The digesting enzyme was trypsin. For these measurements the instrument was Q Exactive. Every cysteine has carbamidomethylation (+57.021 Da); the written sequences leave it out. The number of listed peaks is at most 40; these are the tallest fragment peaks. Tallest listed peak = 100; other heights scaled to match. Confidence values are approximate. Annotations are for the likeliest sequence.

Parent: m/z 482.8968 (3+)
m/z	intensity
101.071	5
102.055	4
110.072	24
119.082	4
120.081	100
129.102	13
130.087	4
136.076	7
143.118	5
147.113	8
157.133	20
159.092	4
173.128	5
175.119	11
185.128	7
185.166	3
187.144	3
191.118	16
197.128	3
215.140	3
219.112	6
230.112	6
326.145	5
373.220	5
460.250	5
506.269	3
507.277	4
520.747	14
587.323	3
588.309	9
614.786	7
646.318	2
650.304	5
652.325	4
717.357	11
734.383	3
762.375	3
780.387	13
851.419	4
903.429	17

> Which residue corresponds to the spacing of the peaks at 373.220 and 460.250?
It works out to 87.030, which fits serine (S) (residue mass 87.032).

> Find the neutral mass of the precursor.
By the relation M = (m/z − 1.00728) × 3, M is 1445.669 Da.

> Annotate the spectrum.
Imm-Q: 101.071
Imm-E: 102.055
Imm-H: 110.072
Imm-F: 120.081
Imm-W: 159.092
y1: 175.119
a2: 191.118
b2: 219.112
int(STH): 326.145
y3: 373.220
y4: 460.250
y8++: 520.747
y5: 588.309
y10++: 614.786
y11++: 650.304
y6: 717.357
y7: 903.429

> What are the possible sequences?
FASTHWEQSPTR 99%